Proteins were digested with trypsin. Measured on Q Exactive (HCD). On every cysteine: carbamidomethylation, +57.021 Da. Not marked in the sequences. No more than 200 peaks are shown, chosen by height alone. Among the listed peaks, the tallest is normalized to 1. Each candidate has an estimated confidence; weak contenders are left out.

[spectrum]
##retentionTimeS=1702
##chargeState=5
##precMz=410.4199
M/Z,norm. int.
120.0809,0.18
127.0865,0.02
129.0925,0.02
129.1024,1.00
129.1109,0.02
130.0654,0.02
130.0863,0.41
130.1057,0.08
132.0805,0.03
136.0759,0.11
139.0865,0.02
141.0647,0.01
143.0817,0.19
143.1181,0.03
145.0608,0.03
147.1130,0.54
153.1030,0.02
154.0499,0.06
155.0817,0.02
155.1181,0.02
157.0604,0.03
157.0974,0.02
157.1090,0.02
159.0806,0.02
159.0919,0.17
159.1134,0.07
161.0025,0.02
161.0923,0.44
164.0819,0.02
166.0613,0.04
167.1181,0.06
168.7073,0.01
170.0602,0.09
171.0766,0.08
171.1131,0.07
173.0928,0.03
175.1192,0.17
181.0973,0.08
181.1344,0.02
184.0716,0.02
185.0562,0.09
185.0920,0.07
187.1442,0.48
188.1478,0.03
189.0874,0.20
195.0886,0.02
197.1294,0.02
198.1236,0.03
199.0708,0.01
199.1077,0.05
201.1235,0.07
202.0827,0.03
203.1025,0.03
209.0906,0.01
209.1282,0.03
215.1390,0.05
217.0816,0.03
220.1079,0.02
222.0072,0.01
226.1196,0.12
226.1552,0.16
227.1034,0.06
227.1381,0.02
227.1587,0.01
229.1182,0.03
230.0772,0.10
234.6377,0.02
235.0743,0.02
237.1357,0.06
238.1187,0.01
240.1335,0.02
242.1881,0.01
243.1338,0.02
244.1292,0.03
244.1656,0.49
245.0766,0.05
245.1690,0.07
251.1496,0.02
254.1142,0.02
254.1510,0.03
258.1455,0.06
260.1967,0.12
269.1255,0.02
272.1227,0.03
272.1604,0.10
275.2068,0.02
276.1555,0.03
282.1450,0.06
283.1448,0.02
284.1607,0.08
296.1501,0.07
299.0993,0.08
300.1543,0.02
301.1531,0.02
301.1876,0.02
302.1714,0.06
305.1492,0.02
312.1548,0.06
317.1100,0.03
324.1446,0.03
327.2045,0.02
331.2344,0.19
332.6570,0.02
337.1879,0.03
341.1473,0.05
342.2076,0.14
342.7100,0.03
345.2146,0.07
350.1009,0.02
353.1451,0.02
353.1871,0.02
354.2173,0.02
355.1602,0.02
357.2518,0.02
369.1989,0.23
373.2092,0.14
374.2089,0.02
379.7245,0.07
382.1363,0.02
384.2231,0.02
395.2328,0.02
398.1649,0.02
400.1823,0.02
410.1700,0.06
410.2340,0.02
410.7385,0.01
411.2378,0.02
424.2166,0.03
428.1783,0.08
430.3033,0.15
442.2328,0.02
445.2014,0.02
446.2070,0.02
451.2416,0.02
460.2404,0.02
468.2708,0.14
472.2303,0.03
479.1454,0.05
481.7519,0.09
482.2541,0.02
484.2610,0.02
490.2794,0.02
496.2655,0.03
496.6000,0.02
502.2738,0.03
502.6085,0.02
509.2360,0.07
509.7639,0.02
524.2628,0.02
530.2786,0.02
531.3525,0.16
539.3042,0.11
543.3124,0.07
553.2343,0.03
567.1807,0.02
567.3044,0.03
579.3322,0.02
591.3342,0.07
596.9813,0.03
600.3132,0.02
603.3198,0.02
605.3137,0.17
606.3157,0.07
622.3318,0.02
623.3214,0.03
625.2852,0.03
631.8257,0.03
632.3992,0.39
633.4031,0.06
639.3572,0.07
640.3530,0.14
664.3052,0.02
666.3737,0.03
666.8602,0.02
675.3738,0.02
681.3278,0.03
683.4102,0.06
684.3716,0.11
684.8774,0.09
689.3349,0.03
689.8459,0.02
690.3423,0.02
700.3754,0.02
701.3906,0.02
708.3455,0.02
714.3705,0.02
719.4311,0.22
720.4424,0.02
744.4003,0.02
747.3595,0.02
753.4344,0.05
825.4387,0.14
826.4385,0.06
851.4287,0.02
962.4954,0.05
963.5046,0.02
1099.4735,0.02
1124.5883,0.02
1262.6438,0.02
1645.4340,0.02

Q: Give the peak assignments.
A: 147.1130: y1 +K, 244.1656: y2 +P, 345.2146: y3 +T, 543.3124: y5 +PT, 272.1604: y5^2, 591.3342: y10^2, 684.3716: y11^2 +W, 502.2738: y12^3 +H, 244.1292: b2 +KD, 445.2014: b4 +NS, 681.3278: b6 +VH, 689.3349: b11^2, 129.1024: y1-18, 130.0863: y1-17, 226.1552: y2-18, 227.1381: y2-17, 327.2045: y3-18, 675.3738: y11-18^2, 744.4003: y12-17^2, 226.1196: b2-18, 227.1034: b2-17, 341.1473: b3-17, 171.0766: b3-17^2, 428.1783: b4-17, 664.3052: b6-17, 332.6570: b6-17^2, 282.1450: int(PTT-18), 299.0993: int(DNS-18), 300.1543: int(PTT), 301.1531: int(NSV), 317.1100: int(DNS), 472.2303: int(WER), 159.0919: imm W, 227.1587: y2-18+i, 245.1690: y2+i, 502.6085: y12^3+i, 684.8774: y11^2+i

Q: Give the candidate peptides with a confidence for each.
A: KDNSVHWERPQKPTTPK
P(correct): 99%
Another precursor seems to contribute: SM[+15.9949]DEITAVGHR (3+), giving 175.1192: y1, 235.0743: b2, 350.1009: b3, 369.1989: y3, 468.2708: y4, 479.1454: b4, 539.3042: y5, 640.3530: y6, 753.4344: y7